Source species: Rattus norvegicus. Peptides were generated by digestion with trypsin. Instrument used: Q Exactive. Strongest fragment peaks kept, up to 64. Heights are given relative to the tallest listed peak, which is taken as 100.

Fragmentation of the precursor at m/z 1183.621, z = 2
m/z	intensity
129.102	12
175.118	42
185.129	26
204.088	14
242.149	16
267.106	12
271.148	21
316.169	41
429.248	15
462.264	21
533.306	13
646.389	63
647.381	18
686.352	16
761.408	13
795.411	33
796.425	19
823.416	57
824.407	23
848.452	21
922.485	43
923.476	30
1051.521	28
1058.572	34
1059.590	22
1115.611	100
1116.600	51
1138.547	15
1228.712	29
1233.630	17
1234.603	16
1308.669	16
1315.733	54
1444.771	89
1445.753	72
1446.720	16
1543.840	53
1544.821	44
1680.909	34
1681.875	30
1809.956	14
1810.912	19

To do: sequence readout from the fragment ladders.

The precursor has m/z 1183.621 and charge 2+, which gives a neutral mass of 2365.227 Da.

For the y series, read from the C-terminus and start from water plus a proton (19.018):
y1 175.118: +156.100 = R
y? 462.264: +287.146 = possibly M + R, or T + W
y? 533.306: +71.042 = A
y? 646.389: +113.083 = L/I
y? 761.408: +115.019 = D
y? 848.452: +87.044 = S
y? 1058.572: +210.120 = possibly L/I + P
y? 1115.611: +57.039 = G
y? 1228.712: +113.101 = L/I
y? 1315.733: +87.021 = S
y? 1444.771: +129.038 = E
y? 1543.840: +99.069 = V
y? 1680.909: +137.069 = H
y? 1809.956: +129.047 = E
Intact peptide (MH+) less the final y ion: 556.28 = an open gap

b ladder from the N-terminus, baseline proton = 1.007:
b2 185.129: +184.122 = possibly A + L/I
b3 316.169: +131.040 = M
b4 429.248: +113.079 = L/I
b6 686.352: +257.104 = possibly A + W, or E + Q
b7 823.416: +137.064 = H
b8 922.485: +99.069 = V
b9 1051.521: +129.036 = E
b10 1138.547: +87.026 = S
b12 1308.669: +170.122 = possibly A + V, or G + L/I

From b 429.248, y 1809.956 and the neutral mass: 128.04 = Q

Sequence with mass gaps: <184.122>MLQEHVESLG<210.120>SDLA<287.146>R. Mass does not tell L from I, so L stands for either.

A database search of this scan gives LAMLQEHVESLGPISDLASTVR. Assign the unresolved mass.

LA accounts for the 184.122 gap (calc. 184.121).
PI accounts for the 210.120 gap (calc. 210.137).
STV accounts for the 287.146 gap (calc. 287.148).
Peptide mass: 2365.231 Da (calculated).

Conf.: very strong
Annotation: y1 at 175.118; b2 at 185.129; int. LQ at 242.149; b3 at 316.169; b4 at 429.248; y4 at 462.264; y5 at 533.306; y6 at 646.389; b6 at 686.352; y7 at 761.408; b7 at 823.416; y8 at 848.452; b8 at 922.485; b9 at 1051.521; y10 at 1058.572; y11 at 1115.611; b10 at 1138.547; y12 at 1228.712; b11-H2O at 1233.630; b11-NH3 at 1234.603; b12 at 1308.669; y13 at 1315.733; y14 at 1444.771; y15 at 1543.840; y16 at 1680.909; y17 at 1809.956